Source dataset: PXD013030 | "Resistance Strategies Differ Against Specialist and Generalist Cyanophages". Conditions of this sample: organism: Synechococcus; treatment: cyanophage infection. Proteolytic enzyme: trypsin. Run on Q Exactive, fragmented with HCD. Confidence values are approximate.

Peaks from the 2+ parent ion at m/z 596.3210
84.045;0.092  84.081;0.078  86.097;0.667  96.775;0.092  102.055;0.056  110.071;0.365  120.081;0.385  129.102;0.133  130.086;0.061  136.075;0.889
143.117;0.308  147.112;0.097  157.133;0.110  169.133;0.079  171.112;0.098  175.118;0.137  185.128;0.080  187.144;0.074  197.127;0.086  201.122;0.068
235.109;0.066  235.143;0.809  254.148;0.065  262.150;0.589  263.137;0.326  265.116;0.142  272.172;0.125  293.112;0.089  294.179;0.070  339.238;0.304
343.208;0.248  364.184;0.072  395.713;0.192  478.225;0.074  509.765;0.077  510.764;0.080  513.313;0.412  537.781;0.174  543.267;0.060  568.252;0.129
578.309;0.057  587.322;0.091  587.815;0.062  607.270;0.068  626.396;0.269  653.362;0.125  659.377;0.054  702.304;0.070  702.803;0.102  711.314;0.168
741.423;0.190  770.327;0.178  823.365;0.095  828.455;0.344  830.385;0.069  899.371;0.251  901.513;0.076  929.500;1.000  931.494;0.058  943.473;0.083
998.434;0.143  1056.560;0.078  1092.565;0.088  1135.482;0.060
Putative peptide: VYTSDLGIAPR, probability 99%
Modified residues: none
Chemical formula: C53H86N14O17
Calculated mass: 1190.6295 Da
Precursor error: -1.8 ppm
Explained intensity: 55%
Bond coverage: 9 of 10
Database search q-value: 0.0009
Residues whose order the peaks leave open: G7-I8
Annotated peaks: {"175.118": "y1", "272.172": "y2", "343.208": "y3", "513.313": "y5", "626.396": "y6", "741.423": "y7", "828.455": "y8", "929.500": "y9", "1092.565": "y10", "263.137": "b2", "364.184": "b3", "537.781": "y10-H2O^2+", "235.143": "a2", "143.117": "internal LG-CO", "157.133": "internal IA-CO", "171.112": "internal LG", "185.128": "internal IA", "265.116": "internal YT", "86.097": "imm L/I", "136.075": "imm Y"}